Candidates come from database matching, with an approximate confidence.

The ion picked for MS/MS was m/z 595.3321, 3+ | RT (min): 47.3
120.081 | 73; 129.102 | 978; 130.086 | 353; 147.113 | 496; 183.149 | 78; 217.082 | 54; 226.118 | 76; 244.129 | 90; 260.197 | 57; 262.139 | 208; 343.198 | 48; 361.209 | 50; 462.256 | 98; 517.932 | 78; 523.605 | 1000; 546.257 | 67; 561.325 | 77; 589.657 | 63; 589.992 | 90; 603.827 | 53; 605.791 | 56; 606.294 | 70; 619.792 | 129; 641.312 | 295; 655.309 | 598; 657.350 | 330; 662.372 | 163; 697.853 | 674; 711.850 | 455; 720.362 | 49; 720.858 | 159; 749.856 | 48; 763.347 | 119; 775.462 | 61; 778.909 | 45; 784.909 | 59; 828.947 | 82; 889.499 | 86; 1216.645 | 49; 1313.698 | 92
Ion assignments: 147.11 is y1 +K, 262.14 is y2 +D, 361.21 is y3 +V, 462.26 is y4 +T, 561.33 is y5 +V, 662.37 is y6 +T, 775.46 is y7 +L, 889.50 is y8 +N, 1216.65 is y11 +PTE, 1313.70 is y12 +P, 657.35 is y12 2+, 778.91 is y14 2+ +DK, 343.20 is b3 +KVD, 129.10 is y1-H2O, 130.09 is y1-NH3, 244.13 is y2-H2O, 603.83 is b11-NH3 2+, 589.66 is prec-NH3 3+, 589.99 is prec-NH3 3+ isotope
Rank 1: KVDKPPTENLTVTVDK
Match probability: 0.99
Next best: n/a
PTMs: none
Molecular formula: C78H134N20O27
Explained intensity: 44%
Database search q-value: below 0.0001
Protein match: Histone-lysine N-methyltransferase EHMT1 isoform X1 (LOC113494615, A0A7E5VKM2)
Position in protein: 12-27
Taxon: Trichoplusia ni
Observed mass: 1782.974 Da
Order taken from the database: K1-V2, P6-E8

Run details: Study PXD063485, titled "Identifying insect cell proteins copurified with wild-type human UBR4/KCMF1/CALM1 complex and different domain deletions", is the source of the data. Organism(s): Trichoplusia ni. The sample: strain: High Five cells; material: purified recombinant human UBR4/KCMF1/CALM1 complex with copurified insect proteins; extract: HisTrap affinity and size-exclusion purification. The proteins underwent trypsin digestion. MS instrument: Orbitrap Exploris 480 | fragmentation: HCD.